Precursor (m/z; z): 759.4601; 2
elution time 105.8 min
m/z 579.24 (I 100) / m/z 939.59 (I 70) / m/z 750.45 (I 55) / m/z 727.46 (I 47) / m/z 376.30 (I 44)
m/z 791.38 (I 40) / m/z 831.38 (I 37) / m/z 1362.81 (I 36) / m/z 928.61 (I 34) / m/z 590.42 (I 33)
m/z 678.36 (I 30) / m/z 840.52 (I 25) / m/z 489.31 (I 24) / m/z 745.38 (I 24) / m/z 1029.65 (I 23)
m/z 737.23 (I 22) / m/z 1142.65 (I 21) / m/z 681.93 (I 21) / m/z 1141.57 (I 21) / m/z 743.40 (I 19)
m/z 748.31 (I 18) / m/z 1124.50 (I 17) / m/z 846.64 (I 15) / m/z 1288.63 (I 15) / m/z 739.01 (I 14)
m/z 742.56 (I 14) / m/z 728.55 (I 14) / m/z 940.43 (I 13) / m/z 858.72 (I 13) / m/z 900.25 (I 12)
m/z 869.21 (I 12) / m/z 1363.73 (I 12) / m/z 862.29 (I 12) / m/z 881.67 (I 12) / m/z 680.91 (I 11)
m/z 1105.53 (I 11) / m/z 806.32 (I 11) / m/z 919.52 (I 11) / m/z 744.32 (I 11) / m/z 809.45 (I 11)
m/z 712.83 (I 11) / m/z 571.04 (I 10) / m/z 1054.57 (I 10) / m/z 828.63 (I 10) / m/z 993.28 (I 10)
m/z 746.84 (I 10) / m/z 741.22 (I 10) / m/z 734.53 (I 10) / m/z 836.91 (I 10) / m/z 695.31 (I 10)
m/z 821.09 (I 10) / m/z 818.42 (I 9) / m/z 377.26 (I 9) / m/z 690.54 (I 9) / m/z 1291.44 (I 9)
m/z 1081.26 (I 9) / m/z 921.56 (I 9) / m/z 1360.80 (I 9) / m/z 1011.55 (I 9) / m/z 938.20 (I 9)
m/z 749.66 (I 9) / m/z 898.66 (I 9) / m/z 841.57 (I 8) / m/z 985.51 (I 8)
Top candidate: [TMT6plex]-FSDVLHTIK[TMT6plex]
Estimated probability: 99%
Modifications: a TMT 6/10/11-plex tag on the N-terminus and a TMT 6/10/11-plex tag on K9
Theoretical neutral mass: 1516.9019 Da
Explained intensity: 53%
Cleavages seen: 8 of 8
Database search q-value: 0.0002
Observed mass: 1516.906 Da
Annotation: 376.30 is y(1) | 377.26 is b(1) | 489.31 is y(2) | 579.24 is b(3) | 590.42 is y(3) | 678.36 is b(4) | 727.46 is y(4) | 728.55 is y(4) M+1 | 750.45 is parent-H2O++ | 791.38 is b(5) | 840.52 is y(5) | 841.57 is y(5) M+1 | 921.56 is y(6)-H2O | 928.61 is b(6) | 939.59 is y(6) | 940.43 is y(6) M+1 | 1011.55 is b(7)-H2O | 1029.65 is b(7) | 1054.57 is y(7) | 1141.57 is y(8) | 1142.65 is b(8)

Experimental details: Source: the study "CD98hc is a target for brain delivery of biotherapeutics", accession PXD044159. The specimen is from Homo sapiens. Enzymatic digestion was performed using trypsin. Recorded with CID fragmentation (instrument: Orbitrap Fusion). Fragments were measured at unit resolution, so match them within 0.5 m/z.